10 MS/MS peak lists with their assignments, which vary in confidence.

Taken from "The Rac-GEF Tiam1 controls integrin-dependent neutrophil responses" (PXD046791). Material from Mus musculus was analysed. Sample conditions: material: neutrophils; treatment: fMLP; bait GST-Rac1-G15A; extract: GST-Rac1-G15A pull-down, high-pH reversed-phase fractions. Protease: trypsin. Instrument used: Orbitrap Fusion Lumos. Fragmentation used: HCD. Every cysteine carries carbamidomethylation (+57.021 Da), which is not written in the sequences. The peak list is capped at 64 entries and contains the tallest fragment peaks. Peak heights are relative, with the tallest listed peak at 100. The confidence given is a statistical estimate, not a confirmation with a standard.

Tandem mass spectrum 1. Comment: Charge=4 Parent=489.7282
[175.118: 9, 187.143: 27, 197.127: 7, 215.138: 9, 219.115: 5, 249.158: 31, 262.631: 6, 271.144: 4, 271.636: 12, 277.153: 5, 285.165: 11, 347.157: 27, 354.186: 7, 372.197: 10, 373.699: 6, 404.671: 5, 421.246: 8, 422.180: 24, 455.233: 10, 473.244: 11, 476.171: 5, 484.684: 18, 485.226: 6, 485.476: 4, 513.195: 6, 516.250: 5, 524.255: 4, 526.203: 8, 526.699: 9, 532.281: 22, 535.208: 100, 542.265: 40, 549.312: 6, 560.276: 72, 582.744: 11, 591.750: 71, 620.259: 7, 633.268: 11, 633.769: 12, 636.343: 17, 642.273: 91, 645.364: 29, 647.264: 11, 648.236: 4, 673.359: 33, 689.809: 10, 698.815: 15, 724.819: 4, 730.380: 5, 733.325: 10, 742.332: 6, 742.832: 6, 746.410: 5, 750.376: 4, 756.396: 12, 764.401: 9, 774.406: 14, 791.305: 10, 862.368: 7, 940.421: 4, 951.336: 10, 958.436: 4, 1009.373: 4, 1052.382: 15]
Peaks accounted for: 175.118 [y1 +R]; 422.180 [y3 +CS]; 347.157 [y5^2+ +RD]; 404.671 [y6^2+ +D]; 484.684 [y7^2+ +C]; 535.208 [y8^2+ +T]; 591.750 [y9^2+ +L]; 642.273 [y10^2+ +T]; 698.815 [y11^2+ +L]; 742.332 [y12^2+ +S]; 285.165 [b2 +RQ]; 372.197 [b3 +S]; 473.244 [b4 +T]; 560.276 [b5 +S]; 673.359 [b6 +L]; 774.406 [b7 +T]; 791.305 [y6-NH3]; 951.336 [y7-NH3]; 476.171 [y7-NH3^2+]; 1052.382 [y8-NH3]; 526.203 [y8-H2O^2+]; 526.699 [y8-NH3^2+]; 582.744 [y9-H2O^2+]; 633.268 [y10-H2O^2+]; 689.809 [y11-H2O^2+]; 733.325 [y12-H2O^2+]; 354.186 [b3-H2O]; 455.233 [b4-H2O]; 542.265 [b5-H2O]; 271.636 [b5-H2O^2+]; 756.396 [b7-H2O]; 532.281 [a5]; 645.364 [a6]; 746.410 [a7]; 485.226 [p-H2O^4+]; 485.476 [p-NH3^4+]; 187.143 [int. LT-CO]; 197.127 [int. LT-H2O]; 215.138 [int. LT]; 633.769 [y10-H2O^2+ M+1]; 742.832 [y12^2+ M+1]
Assignment: RQSTSLTLTCDRDCSR
ID confidence: near certain, 99%
Other candidates: none found
PTMs: only the fixed ones; Monoisotopic mass: 1954.8949 Da; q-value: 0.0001; Protein match: Neutrophilic granule protein (Ngp, O08692); Stretches of unproven order: R1-Q2, R12-D13, C14-S15

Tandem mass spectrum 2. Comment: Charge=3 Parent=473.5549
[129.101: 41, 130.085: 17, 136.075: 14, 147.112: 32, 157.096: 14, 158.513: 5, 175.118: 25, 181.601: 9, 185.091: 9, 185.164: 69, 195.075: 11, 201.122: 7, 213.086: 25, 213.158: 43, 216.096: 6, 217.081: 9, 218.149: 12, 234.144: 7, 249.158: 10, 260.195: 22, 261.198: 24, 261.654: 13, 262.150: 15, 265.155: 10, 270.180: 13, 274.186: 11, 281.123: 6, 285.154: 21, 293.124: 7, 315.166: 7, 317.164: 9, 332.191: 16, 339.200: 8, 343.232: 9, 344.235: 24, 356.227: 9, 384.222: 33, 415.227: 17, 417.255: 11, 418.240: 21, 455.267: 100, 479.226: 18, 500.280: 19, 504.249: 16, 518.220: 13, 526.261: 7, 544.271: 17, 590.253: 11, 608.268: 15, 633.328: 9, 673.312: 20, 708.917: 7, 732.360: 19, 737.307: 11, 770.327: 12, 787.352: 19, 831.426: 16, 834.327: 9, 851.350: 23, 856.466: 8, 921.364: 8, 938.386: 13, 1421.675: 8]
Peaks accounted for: 147.112 [y1 +K]; 218.149 [y2 +A]; 332.191 [y3 +N]; 479.226 [y4 +M[Oxidation]]; 608.268 [y5 +E]; 737.307 [y6 +E]; 851.350 [y7 +N]; 938.386 [y8 +S]; 518.220 [y9^2+ +P]; 213.158 [b2 +VL]; 270.180 [b3 +G]; 384.222 [b4 +N]; 129.101 [y1-H2O]; 130.085 [y1-NH3]; 201.122 [y2-NH3]; 315.166 [y3-NH3]; 415.227 [y4-CH4SO]; 544.271 [y5-CH4SO]; 590.253 [y5-H2O]; 673.312 [y6-CH4SO]; 787.352 [y7-CH4SO]; 834.327 [y7-NH3]; 921.364 [y8-NH3]; 185.164 [a2]; 356.227 [a4]; 285.154 [int. LGN]
Assignment: VLGNPSNEEM[Oxidation]NAK
ID confidence: near certain, 99%
Other candidates: none found
PTMs: oxidation on M10; Monoisotopic mass: 1417.6507 Da; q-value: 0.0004; Protein match: Myosin light chain 1/3, skeletal muscle isoform (Myl1, P05977); Stretches of unproven order: V1-L2

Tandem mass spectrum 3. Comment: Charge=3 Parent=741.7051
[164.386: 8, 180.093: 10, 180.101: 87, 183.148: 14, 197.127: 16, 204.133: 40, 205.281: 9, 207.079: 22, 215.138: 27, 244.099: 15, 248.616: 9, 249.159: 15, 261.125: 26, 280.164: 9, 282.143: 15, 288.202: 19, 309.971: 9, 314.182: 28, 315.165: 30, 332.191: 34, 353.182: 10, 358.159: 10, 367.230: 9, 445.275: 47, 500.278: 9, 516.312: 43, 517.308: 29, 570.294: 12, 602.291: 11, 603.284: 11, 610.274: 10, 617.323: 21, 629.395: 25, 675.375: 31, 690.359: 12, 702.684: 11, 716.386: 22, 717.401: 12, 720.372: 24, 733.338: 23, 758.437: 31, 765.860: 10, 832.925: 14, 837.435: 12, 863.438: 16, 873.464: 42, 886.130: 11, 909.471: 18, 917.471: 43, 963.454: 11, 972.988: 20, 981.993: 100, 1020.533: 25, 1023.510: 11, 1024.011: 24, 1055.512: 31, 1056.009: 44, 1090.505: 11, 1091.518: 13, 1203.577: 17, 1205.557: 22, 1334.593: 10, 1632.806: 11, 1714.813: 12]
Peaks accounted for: 204.133 [y2 +GK]; 332.191 [y3 +Q]; 445.275 [y4 +I]; 516.312 [y5 +A]; 629.395 [y6 +L]; 758.437 [y7 +E]; 873.464 [y8 +D]; 1020.533 [y9 +F]; 917.471 [y16^2+]; 981.993 [y17^2+ +E]; 1055.512 [y18^2+ +M[Oxidation]]; 261.125 [b2 +IM[Oxidation]]; 863.438 [b7]; 1203.577 [b10 +PNE]; 602.291 [b10^2+]; 733.338 [b12^2+ +FD]; 314.182 [y3-H2O]; 315.165 [y3-NH3]; 972.988 [y17-H2O^2+]; 1023.510 [y18-CH4SO^2+]; 197.127 [b2-CH4SO]; 720.372 [p-CH4SO^3+]; 358.159 [int. DEL]; 1024.011 [y18-CH4SO^2+ M+1]; 1056.009 [y18^2+ M+1]
Assignment: IM[Oxidation]EGLRFPNEFDELAIQGK
ID confidence: near certain, 99%
Other candidates: none found
PTMs: oxidation on M2; Monoisotopic mass: 2222.1042 Da; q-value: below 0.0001; Protein match: Leucine-rich repeat serine/threonine-protein kinase 2 (Lrrk2, Q5S006); Stretches of unproven order: G4-F7, P8-E10, G18-K19

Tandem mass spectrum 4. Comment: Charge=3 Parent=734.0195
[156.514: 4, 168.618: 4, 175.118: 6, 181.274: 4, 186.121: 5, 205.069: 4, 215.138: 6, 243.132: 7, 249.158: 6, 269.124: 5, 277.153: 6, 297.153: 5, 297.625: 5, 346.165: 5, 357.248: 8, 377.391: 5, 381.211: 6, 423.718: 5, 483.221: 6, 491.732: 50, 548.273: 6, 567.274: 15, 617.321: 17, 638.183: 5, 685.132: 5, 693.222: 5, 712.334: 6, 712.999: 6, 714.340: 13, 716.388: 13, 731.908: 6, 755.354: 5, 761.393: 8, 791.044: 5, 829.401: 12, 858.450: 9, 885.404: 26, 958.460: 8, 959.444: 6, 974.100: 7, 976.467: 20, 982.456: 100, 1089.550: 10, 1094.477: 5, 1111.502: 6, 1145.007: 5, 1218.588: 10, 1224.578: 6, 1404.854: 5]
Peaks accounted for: 381.211 [y3 +SFK]; 567.274 [y5 +GE]; 714.340 [y6 +F]; 885.404 [y8 +GN]; 982.456 [y9 +P]; 491.732 [y9^2+]; 1111.502 [y10 +E]; 1224.578 [y11 +L]; 186.121 [b2 +GK]; 829.401 [b8]; 976.467 [b9 +F]; 1089.550 [b10 +L]; 1218.588 [b11 +E]; 277.153 [y2-NH3]; 483.221 [y9-NH3^2+]; 1094.477 [y10-NH3]; 297.153 [b3-H2O]; 755.354 [b7-NH3]; 958.460 [b9-H2O]; 959.444 [b9-NH3]; 215.138 [int. LT]; 243.132 [int. LE]; 269.124 [int. PGN]
Assignment: GKEENLTGFLEPGNFGESFK
ID confidence: very likely, 90%
Other candidates: none found
PTMs: none; Monoisotopic mass: 2199.0484 Da; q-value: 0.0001; Protein match: Retinoblastoma-like protein 2 (Rbl2, Q64700); Stretches of unproven order: G1-K2, E3-G8, G13-N14, G16-E17, S18-K20

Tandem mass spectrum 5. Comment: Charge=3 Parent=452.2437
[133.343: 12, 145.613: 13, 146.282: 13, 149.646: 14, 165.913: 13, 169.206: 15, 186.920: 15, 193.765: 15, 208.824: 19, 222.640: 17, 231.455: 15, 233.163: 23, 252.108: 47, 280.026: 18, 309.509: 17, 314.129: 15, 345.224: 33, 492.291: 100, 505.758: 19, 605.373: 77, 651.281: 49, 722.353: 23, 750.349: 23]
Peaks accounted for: 345.224 [y3 +LGR]; 492.291 [y4 +F]; 605.373 [y5 +L]; 252.108 [b2 +HN]; 651.281 [b6]; 750.349 [b7 +V]; 505.758 [b9^2+ +LF]; 722.353 [a7]
Assignment: HNPTSNVLFLGR
ID confidence: very likely, 90%
Other candidates: none found
PTMs: none; Monoisotopic mass: 1353.7153 Da; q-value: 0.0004; Protein match: Leukocyte elastase inhibitor A (Serpinb1a, Q9D154); Stretches of unproven order: H1-N2, P3-N6, L10-R12

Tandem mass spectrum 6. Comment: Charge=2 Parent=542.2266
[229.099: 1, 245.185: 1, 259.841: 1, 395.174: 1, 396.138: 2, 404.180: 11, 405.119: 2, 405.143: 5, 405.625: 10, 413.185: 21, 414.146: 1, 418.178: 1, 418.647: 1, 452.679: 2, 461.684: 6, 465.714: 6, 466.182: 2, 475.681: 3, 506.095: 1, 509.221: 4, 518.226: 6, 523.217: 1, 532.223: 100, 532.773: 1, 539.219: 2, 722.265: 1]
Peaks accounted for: no ion series assigned
Assignment: none found

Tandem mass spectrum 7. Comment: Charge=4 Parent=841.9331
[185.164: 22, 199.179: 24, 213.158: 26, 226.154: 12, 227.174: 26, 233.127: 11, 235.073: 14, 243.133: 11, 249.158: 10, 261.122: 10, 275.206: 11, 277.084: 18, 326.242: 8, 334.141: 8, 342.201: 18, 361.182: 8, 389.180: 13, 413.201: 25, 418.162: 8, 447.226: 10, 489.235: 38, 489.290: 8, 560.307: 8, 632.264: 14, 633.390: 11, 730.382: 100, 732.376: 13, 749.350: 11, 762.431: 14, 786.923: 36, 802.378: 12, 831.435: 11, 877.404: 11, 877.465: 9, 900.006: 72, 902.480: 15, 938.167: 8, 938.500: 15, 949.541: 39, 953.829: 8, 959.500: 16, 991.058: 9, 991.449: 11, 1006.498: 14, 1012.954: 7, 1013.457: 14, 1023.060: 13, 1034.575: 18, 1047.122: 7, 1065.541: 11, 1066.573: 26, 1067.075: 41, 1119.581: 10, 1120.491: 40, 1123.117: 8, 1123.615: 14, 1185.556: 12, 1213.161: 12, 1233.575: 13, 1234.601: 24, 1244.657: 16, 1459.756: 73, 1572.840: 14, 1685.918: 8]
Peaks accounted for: 275.206 [y2 +KK]; 633.390 [y6]; 762.431 [y7 +E]; 877.465 [y8 +D]; 1006.498 [y9 +E]; 1119.581 [y10 +I]; 1234.601 [y11 +D]; 1459.756 [y13 +PK]; 730.382 [y13^2+]; 1572.840 [y14 +L]; 786.923 [y14^2+]; 1685.918 [y15 +L]; 900.006 [y16^2+ +I]; 949.541 [y17^2+ +V]; 1023.060 [y18^2+ +M[Oxidation]]; 1066.573 [y19^2+ +S]; 1123.117 [y20^2+ +L]; 959.500 [y26^3+]; 213.158 [b2 +VL]; 342.201 [b3 +E]; 489.235 [b4 +M[Oxidation]]; 749.350 [b6 +PY]; 877.404 [b7 +Q]; 991.449 [b9 +GG]; 1120.491 [b10 +E]; 1233.575 [b11 +L]; 991.058 [y18-CH4SO^2+]; 1034.575 [y19-CH4SO^2+]; 185.164 [a2]; 199.179 [int. IL-CO]; 226.154 [int. PK]; 227.174 [int. IL]; 233.127 [int. PY-CO]; 235.073 [int. SM[Oxidation]]; 243.133 [int. LE]; 261.122 [int. PY]; 277.084 [int. EM[Oxidation]]; 326.242 [int. VIL]; 334.141 [int. SM[Oxidation]V]; 389.180 [int. PYQ]; 447.226 [int. LSM[Oxidation]V]; 632.264 [int. PYQGGE]; 1067.075 [y19^2+ M+1]; 1123.615 [y20^2+ M+1]
Assignment: VLEM[Oxidation]PYQGGELSM[Oxidation]VILLPKDIEDESTGLKK
ID confidence: near certain, 99%
Other candidates: none found
PTMs: oxidation on M4 and oxidation on M13; Monoisotopic mass: 3363.7193 Da; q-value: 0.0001; Protein match: Leukocyte elastase inhibitor A (Serpinb1a, Q9D154); Stretches of unproven order: V1-L2, P5-Y6, P18-K19, S25-L28

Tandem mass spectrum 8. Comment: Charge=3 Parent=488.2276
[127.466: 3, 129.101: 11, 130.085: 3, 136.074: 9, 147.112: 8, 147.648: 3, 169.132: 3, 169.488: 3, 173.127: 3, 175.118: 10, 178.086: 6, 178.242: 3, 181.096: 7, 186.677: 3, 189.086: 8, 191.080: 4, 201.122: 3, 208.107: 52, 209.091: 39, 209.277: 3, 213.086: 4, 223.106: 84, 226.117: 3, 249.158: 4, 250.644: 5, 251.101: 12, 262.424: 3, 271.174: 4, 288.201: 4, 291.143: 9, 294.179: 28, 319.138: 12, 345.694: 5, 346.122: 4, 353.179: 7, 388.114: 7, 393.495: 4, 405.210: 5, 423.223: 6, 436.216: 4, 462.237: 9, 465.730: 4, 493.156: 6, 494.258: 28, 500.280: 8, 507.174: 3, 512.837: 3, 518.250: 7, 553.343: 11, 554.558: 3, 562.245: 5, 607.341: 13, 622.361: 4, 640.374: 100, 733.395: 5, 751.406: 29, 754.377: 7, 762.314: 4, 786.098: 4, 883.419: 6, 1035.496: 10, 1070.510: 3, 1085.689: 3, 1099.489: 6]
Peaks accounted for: 147.112 [y1 +K]; 294.179 [y2 +F]; 423.223 [y3 +E]; 494.258 [y4 +A]; 607.341 [y5 +I]; 754.377 [y6 +M[Oxidation]]; 883.419 [y7 +E]; 1099.489 [y9 +SE]; 251.101 [b2 +SY]; 129.101 [y1-H2O]; 130.085 [y1-NH3]; 405.210 [y3-H2O]; 1035.496 [y9-CH4SO]; 562.245 [b5-H2O]; 223.106 [a2]; 346.122 [int. SEE]; 493.156 [int. SEEM[Oxidation]]; 136.074 [immonium Y]
Assignment: SYLSEEM[Oxidation]IAEFK
ID confidence: near certain, 99%
Other candidates: none found
PTMs: oxidation on M7; Monoisotopic mass: 1461.6697 Da; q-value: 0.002; Protein match: Troponin C, skeletal muscle (Tnnc2, P20801); Stretches of unproven order: S1-Y2, S4-E5

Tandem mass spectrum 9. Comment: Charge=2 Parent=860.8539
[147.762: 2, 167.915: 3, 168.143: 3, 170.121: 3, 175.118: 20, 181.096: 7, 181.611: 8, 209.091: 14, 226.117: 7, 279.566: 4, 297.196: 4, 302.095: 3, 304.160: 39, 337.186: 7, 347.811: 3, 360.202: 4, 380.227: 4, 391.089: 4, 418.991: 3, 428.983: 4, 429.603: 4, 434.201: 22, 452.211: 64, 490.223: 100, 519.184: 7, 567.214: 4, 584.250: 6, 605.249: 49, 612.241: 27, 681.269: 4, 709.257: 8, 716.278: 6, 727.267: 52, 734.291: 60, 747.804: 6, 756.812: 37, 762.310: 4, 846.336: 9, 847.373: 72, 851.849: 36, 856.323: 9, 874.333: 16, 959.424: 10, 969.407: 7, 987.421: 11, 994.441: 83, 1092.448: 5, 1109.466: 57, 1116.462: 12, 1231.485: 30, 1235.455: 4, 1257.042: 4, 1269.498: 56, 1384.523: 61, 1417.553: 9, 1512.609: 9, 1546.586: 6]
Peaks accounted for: 175.118 [y1 +R]; 304.160 [y2 +E]; 490.223 [y4 +GE]; 605.249 [y5 +D]; 734.291 [y6 +E]; 847.373 [y7 +L]; 994.441 [y8 +F]; 1109.466 [y9 +D]; 1269.498 [y10 +C]; 1384.523 [y11 +D]; 1512.609 [y12 +K]; 756.812 [y12^2+]; 209.091 [b2 +[Gln->pyro-Glu]-QP]; 337.186 [b3 +K]; 452.211 [b4 +D]; 612.241 [b5 +C]; 727.267 [b6 +D]; 874.333 [b7 +F]; 987.421 [b8 +L]; 1116.462 [b9 +E]; 1231.485 [b10 +D]; 1417.553 [b12 +GE]; 1546.586 [b13 +E]; 716.278 [y6-H2O]; 1092.448 [y9-NH3]; 747.804 [y12-H2O^2+]; 434.201 [b4-H2O]; 709.257 [b6-H2O]; 856.323 [b7-H2O]; 969.407 [b8-H2O]; 181.096 [a2]; 584.250 [a5]; 846.336 [a7]; 959.424 [a8]; 851.849 [p-H2O^2+]; 302.095 [int. EDG]; 391.089 [int. DCD]; 519.184 [int. KDCD]
Assignment: [Gln->pyro-Glu]-QPKDCDFLEDGEER
ID confidence: near certain, 99%
Other candidates: none found
PTMs: cyclisation to pyroglutamate on the N-terminus; Monoisotopic mass: 1719.7046 Da; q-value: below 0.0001; Protein match: Neutrophilic granule protein (Ngp, O08692); Stretches of unproven order: Q1-P2, G11-E12

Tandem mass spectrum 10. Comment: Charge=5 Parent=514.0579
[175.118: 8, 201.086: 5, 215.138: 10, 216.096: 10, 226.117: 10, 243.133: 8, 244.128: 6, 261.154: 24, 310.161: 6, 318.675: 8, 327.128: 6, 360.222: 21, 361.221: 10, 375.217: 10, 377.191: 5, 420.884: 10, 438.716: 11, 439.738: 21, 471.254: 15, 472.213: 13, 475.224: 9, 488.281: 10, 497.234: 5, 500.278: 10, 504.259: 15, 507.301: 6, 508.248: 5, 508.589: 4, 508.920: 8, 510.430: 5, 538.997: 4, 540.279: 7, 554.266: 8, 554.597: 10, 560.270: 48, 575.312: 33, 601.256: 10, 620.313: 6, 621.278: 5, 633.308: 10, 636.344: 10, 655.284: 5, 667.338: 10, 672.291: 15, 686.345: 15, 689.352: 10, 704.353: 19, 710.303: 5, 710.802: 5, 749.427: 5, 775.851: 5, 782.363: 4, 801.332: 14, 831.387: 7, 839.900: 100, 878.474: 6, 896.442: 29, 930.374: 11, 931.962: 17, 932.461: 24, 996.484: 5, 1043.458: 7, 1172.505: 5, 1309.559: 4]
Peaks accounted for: 261.154 [y2 +NK]; 360.222 [y3 +V]; 488.281 [y4 +Q]; 575.312 [y5 +S]; 704.353 [y6 +E]; 507.301 [b4]; 636.344 [b5 +E]; 318.675 [b5^2+]; 749.427 [b6 +L]; 375.217 [b6^2+]; 878.474 [b7 +E]; 439.738 [b7^2+]; 504.259 [b8^2+ +E]; 839.900 [b14^2+]; 560.270 [b14^3+]; 896.442 [b15^2+ +I]; 931.962 [b16^2+ +A]; 996.484 [b17^2+ +E]; 244.128 [y2-NH3]; 471.254 [y4-NH3]; 686.345 [y6-H2O]; 310.161 [b5-NH3^2+]; 831.387 [b14-NH3^2+]; 201.086 [int. EA]; 215.138 [int. EL-CO]; 216.096 [int. SQ]; 243.133 [int. EL]; 472.213 [int. ERAD]; 508.248 [int. IQHE]; 932.461 [b16^2+ M+1]
Assignment: KIQHELEEAEERADIAESQVNK
ID confidence: toss-up, 50%
Other candidates: KLQHELEEAEERADIAESQVNK - toss-up, 50%
Mass alone cannot separate the I and L versions.